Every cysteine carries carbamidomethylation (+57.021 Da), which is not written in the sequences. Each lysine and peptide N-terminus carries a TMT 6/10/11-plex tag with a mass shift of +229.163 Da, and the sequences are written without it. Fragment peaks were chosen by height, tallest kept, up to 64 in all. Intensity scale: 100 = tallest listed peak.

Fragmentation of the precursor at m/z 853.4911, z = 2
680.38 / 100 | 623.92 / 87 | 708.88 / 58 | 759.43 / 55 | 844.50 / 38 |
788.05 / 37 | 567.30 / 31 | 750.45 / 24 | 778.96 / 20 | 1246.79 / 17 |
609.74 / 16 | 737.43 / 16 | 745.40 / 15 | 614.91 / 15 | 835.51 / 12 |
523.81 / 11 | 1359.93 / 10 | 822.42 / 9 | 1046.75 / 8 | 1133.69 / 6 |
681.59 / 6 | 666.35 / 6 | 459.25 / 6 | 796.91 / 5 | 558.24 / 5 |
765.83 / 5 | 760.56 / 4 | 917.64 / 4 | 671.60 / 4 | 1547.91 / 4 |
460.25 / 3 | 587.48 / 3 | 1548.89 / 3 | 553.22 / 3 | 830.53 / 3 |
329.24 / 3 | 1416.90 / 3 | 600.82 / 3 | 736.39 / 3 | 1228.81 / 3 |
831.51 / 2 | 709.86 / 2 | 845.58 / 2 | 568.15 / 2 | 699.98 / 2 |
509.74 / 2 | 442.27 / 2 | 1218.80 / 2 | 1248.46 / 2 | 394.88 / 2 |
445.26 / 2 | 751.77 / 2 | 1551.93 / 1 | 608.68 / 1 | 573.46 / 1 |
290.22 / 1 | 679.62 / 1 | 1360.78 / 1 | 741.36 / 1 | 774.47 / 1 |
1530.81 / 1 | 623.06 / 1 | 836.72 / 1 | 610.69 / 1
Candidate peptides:
  KSNEESLLGTGL - almost certain
Mods: only the fixed ones | Elemental formula: C68[13C]8H130N16[15N]2O25 | Precursor mass error: +0.8 ppm | Organism: Paratrimastix pyriformis | Order not shown by the fragments: S2-E4
Peak annotations:
y3: 290.22
b1: 587.48
b4: 917.64
b5: 1046.75
b6: 1133.69
b6++: 567.30
b7: 1246.79
b7++: 623.92
b8: 1359.93
b8++: 680.38
b9: 1416.90
b9++: 708.88
b10++: 759.43
b11++: 788.05
y4-H2O: 329.24
b7-H2O: 1228.81
b7-H2O++: 614.91
b10-H2O++: 750.45
b11-H2O++: 778.96
p-H2O++: 844.50
b8 isotope: 1360.78

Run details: organism=Paratrimastix pyriformis. Recorded for this sample: material: cells; tmt channels: differential centrifugation subcellular fractions (LOPIT). The digestion used trypsin. MS instrument: Orbitrap Fusion | fragmentation: CID. Expect fragment mass errors of up to 0.5 m/z.